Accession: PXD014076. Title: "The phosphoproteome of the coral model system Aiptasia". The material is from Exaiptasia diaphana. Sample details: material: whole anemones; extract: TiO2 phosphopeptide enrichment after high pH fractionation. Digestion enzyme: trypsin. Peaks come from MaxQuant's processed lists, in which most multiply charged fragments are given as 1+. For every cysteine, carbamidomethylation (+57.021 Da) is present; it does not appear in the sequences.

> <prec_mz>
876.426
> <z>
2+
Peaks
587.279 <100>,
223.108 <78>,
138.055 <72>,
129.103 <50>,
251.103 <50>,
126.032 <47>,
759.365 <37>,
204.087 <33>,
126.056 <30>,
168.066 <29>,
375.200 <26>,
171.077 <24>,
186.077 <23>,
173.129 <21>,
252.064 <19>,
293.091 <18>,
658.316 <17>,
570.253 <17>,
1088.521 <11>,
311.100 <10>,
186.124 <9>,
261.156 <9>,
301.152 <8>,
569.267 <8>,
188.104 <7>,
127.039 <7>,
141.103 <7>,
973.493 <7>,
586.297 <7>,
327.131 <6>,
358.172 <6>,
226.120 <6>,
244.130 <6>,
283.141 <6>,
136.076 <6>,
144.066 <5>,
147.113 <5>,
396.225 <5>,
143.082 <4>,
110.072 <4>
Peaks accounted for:
| m/z | ion |
|---|---|
| 587.279 | y5 |
| 223.108 | a2 |
| 129.103 | y1-H2O |
| 251.103 | b2 |
| 759.365 | y7 |
| 375.200 | y3 |
| 658.316 | y6 |
| 570.253 | y5-NH3 |
| 1088.521 | y10 |
| 186.124 | int GK |
| 261.156 | y2 |
| 301.152 | int DGK |
| 569.267 | y5-H2O |
| 973.493 | y9 |
| 327.131 | int PDN |
| 358.172 | y3-NH3 |
| 244.130 | y2-NH3 |
| 136.076 | Y immonium |
| 147.113 | y1 |
Sequences that fit:
#1 SYLDGKDTITAPDNNK - firm
PTMs: none | Chemical formula: C74H118N20O29 | Matched intensity: 54% | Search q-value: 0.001 | Organism: Exaiptasia diaphana | Neutral mass: 1750.837 Da | Stretches of unproven order: S1-Y2, L3-K6, T8-I9, P12-D13